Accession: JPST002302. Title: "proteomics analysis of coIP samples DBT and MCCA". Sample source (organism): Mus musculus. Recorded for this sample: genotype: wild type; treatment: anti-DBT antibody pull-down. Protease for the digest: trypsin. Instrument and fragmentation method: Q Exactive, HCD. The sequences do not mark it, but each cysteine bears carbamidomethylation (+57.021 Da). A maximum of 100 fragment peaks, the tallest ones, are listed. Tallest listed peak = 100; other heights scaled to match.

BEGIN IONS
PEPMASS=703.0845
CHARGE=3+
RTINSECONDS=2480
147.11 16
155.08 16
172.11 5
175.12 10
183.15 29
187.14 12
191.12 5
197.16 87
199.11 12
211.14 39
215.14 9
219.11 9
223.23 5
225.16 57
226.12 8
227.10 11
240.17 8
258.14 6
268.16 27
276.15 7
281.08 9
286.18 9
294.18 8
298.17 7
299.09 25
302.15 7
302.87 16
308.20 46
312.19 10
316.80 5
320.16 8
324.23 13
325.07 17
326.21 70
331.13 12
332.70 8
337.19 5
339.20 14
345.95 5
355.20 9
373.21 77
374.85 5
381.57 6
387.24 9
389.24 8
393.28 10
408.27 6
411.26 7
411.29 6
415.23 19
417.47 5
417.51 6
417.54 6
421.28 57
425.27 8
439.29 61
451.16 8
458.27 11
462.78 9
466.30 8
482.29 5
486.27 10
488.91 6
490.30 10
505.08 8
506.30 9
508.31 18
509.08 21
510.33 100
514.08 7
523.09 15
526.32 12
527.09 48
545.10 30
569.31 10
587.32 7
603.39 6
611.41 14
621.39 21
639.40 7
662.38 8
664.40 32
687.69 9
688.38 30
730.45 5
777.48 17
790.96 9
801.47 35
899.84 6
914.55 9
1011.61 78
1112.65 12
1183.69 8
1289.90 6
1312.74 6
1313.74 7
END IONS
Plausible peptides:
* (+26)-VVTIAPGLFATPLLTTLPEK, probable
Theoretical neutral mass: 2106.2340 Da
Precursor mass error: -1.1 ppm
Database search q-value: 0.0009
Protein: 3-hydroxyacyl-CoA dehydrogenase type-2 (Hsd17b10, O08756)
Observed mass: 2106.232 Da
Order not shown by the fragments: V1-V2, P6-G7, T15-L17
Peaks accounted for:
| m/z | ion |
|---|---|
| 147.11 | y1 |
| 155.08 | int(PG) |
| 183.15 | int(PL-CO) |
| 187.14 | int(TI-CO) |
| 191.12 | int(FA-CO) |
| 197.16 | a2 |
| 199.11 | int(TP) |
| 211.14 | int(PL) |
| 215.14 | int(TI) |
| 219.11 | int(FA) |
| 225.16 | b2 |
| 226.12 | int(APG) |
| 227.10 | int(PE) |
| 258.14 | y2-H2O |
| 268.16 | int(PGL) |
| 276.15 | y2 |
| 286.18 | int(TIA) |
| 294.18 | int(TPL-H2O) |
| 302.15 | int(FAT-H2O) |
| 308.20 | b3-H2O |
| 312.19 | int(TPL) |
| 320.16 | int(FAT) |
| 324.23 | int(PLL) |
| 326.21 | b3 |
| 339.20 | int(IAPG) |
| 355.20 | y3-H2O |
| 373.21 | y3 |
| 411.29 | a4 |
| 415.23 | int(PGLF) |
| 421.28 | b4-H2O |
| 425.27 | int(TPLL) |
| 439.29 | b4 |
| 486.27 | int(PGLFA) |
| 506.30 | y9²⁺ |
| 510.33 | b5 |
| 526.32 | int(PLLTT) |
| 587.32 | int(PGLFAT) |
| 639.40 | int(PLLTTL) |
| 664.40 | b7 |
| 688.38 | y6 |
| 777.48 | b8 |
| 790.96 | y15-NH3²⁺ |
| 801.47 | y7 |
| 914.55 | y8 |
| 1011.61 | y9 |
| 1112.65 | y10 |
| 1183.69 | y11 |
| 1312.74 | y12-H2O |
| 1313.74 | y12-NH3 |